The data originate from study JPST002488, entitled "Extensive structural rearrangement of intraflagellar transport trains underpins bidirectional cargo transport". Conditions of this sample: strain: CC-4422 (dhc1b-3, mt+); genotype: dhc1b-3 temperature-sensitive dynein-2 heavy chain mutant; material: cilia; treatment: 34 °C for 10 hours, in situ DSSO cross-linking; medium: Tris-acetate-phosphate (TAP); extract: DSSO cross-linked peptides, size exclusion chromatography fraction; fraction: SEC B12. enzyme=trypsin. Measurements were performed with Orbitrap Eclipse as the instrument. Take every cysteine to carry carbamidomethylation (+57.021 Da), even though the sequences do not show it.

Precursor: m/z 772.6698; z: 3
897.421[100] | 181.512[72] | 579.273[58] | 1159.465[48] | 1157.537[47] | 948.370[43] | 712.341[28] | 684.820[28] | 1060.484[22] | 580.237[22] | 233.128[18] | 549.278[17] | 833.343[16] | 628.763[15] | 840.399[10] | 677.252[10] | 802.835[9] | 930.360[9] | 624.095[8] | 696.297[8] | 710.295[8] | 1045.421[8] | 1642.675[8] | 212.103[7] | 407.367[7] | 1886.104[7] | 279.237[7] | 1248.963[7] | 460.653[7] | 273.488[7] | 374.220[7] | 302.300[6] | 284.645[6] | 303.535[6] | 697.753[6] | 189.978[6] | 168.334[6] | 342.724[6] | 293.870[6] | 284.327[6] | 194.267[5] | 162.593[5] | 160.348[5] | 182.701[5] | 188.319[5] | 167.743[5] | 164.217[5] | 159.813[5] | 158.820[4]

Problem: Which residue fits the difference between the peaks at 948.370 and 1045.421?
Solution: A gap of 97.051 fits proline (P), residue mass 97.053.

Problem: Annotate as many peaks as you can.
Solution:
m/z 212.103: int. PN
m/z 549.278: y4
m/z 579.273: y9^2+
m/z 580.237: b10^2+
m/z 628.763: b11^2+
m/z 677.252: b5
m/z 684.820: y11^2+
m/z 710.295: b12^2+
m/z 712.341: y5
m/z 802.835: b14^2+
m/z 833.343: b7
m/z 840.399: y6
m/z 897.421: y7
m/z 930.360: b8-H2O
m/z 948.370: b8
m/z 1045.421: b9
m/z 1060.484: y8
m/z 1157.537: y9
m/z 1159.465: b10

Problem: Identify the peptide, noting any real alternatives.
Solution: MYNMHGVDPNPYGQYTWSR
Estimated confidence: 99%
Close rivals: none close

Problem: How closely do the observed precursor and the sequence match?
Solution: Calculation gives m/z 772.6702, hence an error of -0.5 ppm.

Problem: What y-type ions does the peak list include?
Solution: y4, y5, y6, y7, y8, y9 and y11.

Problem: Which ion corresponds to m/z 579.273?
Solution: That's y9^2+ at m/z 579.273, in other words the last 9 residues (PYGQYTWSR), charge 2+.

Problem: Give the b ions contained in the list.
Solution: b5, b7, b8, b9, b10, b11, b12 and b14.